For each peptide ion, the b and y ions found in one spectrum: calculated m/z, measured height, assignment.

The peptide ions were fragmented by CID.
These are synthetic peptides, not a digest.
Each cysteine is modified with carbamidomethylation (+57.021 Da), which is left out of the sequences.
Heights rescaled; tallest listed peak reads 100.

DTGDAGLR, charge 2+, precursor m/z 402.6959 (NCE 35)
175.12 8 y1
217.08 44 b2
266.15 1 y5²⁺
274.10 4 b3
288.20 7 y2
345.18 30 y7²⁺
345.22 30 y3
389.13 11 b4
416.26 19 y4
460.17 12 b5
517.19 2 b6
531.29 11 y5
588.31 100 y6
630.27 4 b7
689.36 1 y7

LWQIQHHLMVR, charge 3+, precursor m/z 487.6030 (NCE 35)
175.12 3 y1
203.12 1 y3²⁺
274.19 2 y2
300.17 30 b2
328.19 7 y5²⁺
396.72 17 y6²⁺
405.23 8 y3
428.23 9 b3
460.75 10 y7²⁺
472.25 7 b7²⁺
517.29 54 y8²⁺
518.31 11 y4
528.79 5 b8²⁺
541.31 3 b4
581.32 100 y9²⁺
594.31 3 b9²⁺
643.84 2 b10²⁺
655.37 7 y5
669.37 2 b5
674.36 43 y10²⁺
792.43 5 y6
806.43 1 b6
920.49 3 y7
943.49 1 b7
1033.57 1 y8

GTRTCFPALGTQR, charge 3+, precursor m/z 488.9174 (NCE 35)
152.09 1 y2²⁺
158.09 1 b3²⁺
159.08 1 b2
175.12 3 y1
231.13 1 y4²⁺
287.67 13 y5²⁺
303.18 4 y2
315.18 2 b3
323.19 1 y6²⁺
371.71 76 y7²⁺
404.23 12 y3
410.69 18 b7²⁺
416.23 2 b4
445.25 7 y8²⁺
446.21 65 b8²⁺
461.25 100 y4
502.75 75 b9²⁺
525.26 1 y9²⁺
531.26 18 b10²⁺
574.33 44 y5
576.26 6 b5
581.79 4 b11²⁺
645.37 13 y6
653.84 3 y11²⁺
723.32 41 b6
742.42 29 y7
820.38 1 b7
889.49 1 y8
891.41 12 b8
1004.50 1 b9
1061.52 1 b10

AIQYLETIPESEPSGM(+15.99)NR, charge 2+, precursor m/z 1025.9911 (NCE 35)
313.19 1 b3
436.20 1 y3
476.25 1 b4
493.22 1 y4
560.24 1 y10²⁺
580.25 1 y5
589.33 2 b5
616.78 1 y11²⁺
667.31 1 y12²⁺
677.30 11 y6
718.38 4 b6
788.37 1 y14²⁺
806.35 3 y7
819.42 6 b7
869.90 1 y15²⁺
893.38 4 y8
932.51 13 b8
933.93 6 y16²⁺
990.47 1 y17²⁺
1119.47 100 y10
1158.60 1 b10
1232.56 6 y11
1245.64 1 b11
1333.61 5 y12
1374.68 2 b12
1462.65 3 y13
1471.73 1 b13
1558.76 1 b14
1575.73 1 y14
1738.80 1 y15
1762.82 1 b16
1876.86 1 b17

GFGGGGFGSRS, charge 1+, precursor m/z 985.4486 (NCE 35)
319.14 1 b4
349.18 2 y3
376.16 2 b5
406.20 4 y4
433.18 4 b6
553.27 6 y5
580.25 4 b7
610.29 5 y6
637.27 2 b8
667.32 4 y7
724.30 10 b9
724.34 10 y8
781.36 13 y9
880.41 100 b10
928.43 1 y10

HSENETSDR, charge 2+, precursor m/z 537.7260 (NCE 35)
175.12 12 y1
225.10 21 b2
290.15 2 y2
299.12 9 b5²⁺
354.14 10 b3
377.18 14 y3
468.18 6 b4
478.23 16 y4
597.23 3 b5
607.27 4 y5
698.27 15 b6
721.31 11 y6
850.35 60 y7
900.33 25 b8
937.39 100 y8

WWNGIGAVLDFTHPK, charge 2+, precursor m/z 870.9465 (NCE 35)
244.17 1 y2
373.17 8 b2
381.22 4 y3
429.23 1 y7²⁺
482.27 4 y4
487.21 4 b3
514.28 1 y9²⁺
542.79 1 y10²⁺
544.23 5 b4
599.33 1 y11²⁺
627.85 2 y12²⁺
629.34 33 y5
657.31 12 b5
684.87 24 y13²⁺
714.34 1 b6
744.37 21 y6
749.37 2 b13²⁺
785.37 4 b7
797.89 4 b14²⁺
857.45 35 y7
884.44 3 b8
956.52 26 y8
997.53 4 b9
1027.56 18 y9
1084.58 100 y10
1112.55 11 b10
1197.66 10 y11
1254.68 22 y12
1259.62 1 b11
1360.67 4 b12
1368.73 24 y13
1497.73 22 b13
1554.81 1 y14
1594.78 1 b14

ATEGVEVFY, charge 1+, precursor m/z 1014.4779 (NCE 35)
302.13 1 b3
329.15 2 y2
359.16 1 b4
428.22 1 y3
458.22 4 b5
557.26 9 y4
587.27 22 b6
656.33 1 y5
686.34 78 b7
713.35 4 y6
833.40 100 b8
842.39 7 y7
943.44 1 y8

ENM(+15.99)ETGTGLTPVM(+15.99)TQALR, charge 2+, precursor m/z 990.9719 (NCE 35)
288.20 1 y2
359.24 4 y3
391.13 1 b3
487.30 1 y4
520.17 3 b4
573.32 1 y10²⁺
588.35 6 y5
621.22 3 b5
652.36 1 y12²⁺
678.24 2 b6
680.87 1 y13²⁺
731.39 5 y14²⁺
735.38 13 y6
779.29 3 b7
795.91 1 y15²⁺
834.45 3 y7
836.31 3 b8
869.43 4 y16²⁺
926.45 15 y17²⁺
931.50 100 y8
949.39 13 b9
1032.55 61 y9
1050.44 12 b10
1145.63 7 y10
1147.49 1 b11
1202.66 19 y11
1246.56 1 b12
1303.70 3 y12
1360.73 10 y13
1393.60 2 b13
1461.77 6 y14
1494.65 1 b14
1590.82 2 y15
1622.70 1 b15
1693.74 1 b16
1806.82 5 b17
1851.89 1 y17

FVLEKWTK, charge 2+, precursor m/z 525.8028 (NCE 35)
147.11 1 y1
247.14 24 b2
248.16 5 y2
309.19 1 b5²⁺
346.19 1 y5²⁺
360.23 6 b3
402.73 44 y6²⁺
434.24 10 y3
452.27 12 y7²⁺
452.75 6 b7²⁺
489.27 8 b4
562.33 12 y4
617.37 3 b5
691.38 23 y5
803.45 7 b6
804.46 100 y6
903.53 3 y7
904.49 9 b7

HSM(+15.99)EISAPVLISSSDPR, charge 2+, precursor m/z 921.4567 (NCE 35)
272.17 35 y2
372.13 1 b3
387.20 1 y3
435.19 1 b8²⁺
474.23 1 y4
487.27 1 y9²⁺
501.18 5 b4
541.27 1 b10²⁺
561.26 3 y5
571.31 1 y11²⁺
614.26 16 b5
641.33 2 b12²⁺
648.29 17 y6
671.37 1 y13²⁺
701.29 6 b6
761.38 8 y7
772.33 22 b7
809.41 1 y15²⁺
834.40 1 b16²⁺
852.93 2 y16²⁺
869.38 2 b8
874.46 8 y8
968.45 6 b9
973.53 1 y9
1070.58 54 y10
1081.53 5 b10
1141.62 15 y11
1194.62 15 b11
1228.65 41 y12
1281.65 4 b12
1341.74 10 y13
1368.68 1 b13
1455.71 1 b14
1470.78 6 y14
1570.74 100 b15
1617.82 7 y15
1667.79 1 b16
1704.85 2 y16

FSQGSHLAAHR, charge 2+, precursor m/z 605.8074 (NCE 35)
175.12 8 y1
235.11 3 b2
312.18 32 y2
322.64 2 b6²⁺
363.17 4 b3
379.19 1 b7²⁺
383.21 50 y3
414.70 1 b8²⁺
420.19 6 b4
424.73 16 y8²⁺
450.22 5 b9²⁺
454.25 100 y4
488.76 46 y9²⁺
507.22 7 b5
518.75 5 b10²⁺
532.27 63 y10²⁺
567.34 60 y5
644.28 20 b6
704.40 46 y6
757.36 35 b7
791.43 21 y7
828.40 33 b8
848.45 69 y8
899.44 23 b9
976.51 5 y9
1036.50 39 b10

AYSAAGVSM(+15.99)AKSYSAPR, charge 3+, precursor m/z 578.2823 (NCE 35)
175.12 1 y1
235.11 7 b2
272.17 1 y2
297.16 1 y5²⁺
322.14 3 b3
340.67 1 y6²⁺
343.21 1 y3
393.18 2 b4
404.72 1 y7²⁺
430.24 6 y4
440.24 2 y8²⁺
464.21 7 b5
513.76 4 y9²⁺
521.24 3 b6
527.26 11 b11²⁺
557.27 13 y10²⁺
570.77 1 b12²⁺
593.30 2 y5
606.81 8 y11²⁺
620.30 5 b7
635.32 36 y12²⁺
652.30 4 b13²⁺
670.84 22 y13²⁺
680.34 8 y6
695.82 2 b14²⁺
706.35 18 y14²⁺
707.34 3 b8
731.34 1 b15²⁺
749.87 100 y15²⁺
779.86 1 b16²⁺
808.43 1 y7
831.40 1 y16²⁺
854.37 1 b9
879.47 1 y8
925.41 1 b10
1026.50 1 y9
1053.50 1 b11
1113.54 1 y10
1140.54 1 b12
1212.60 1 y11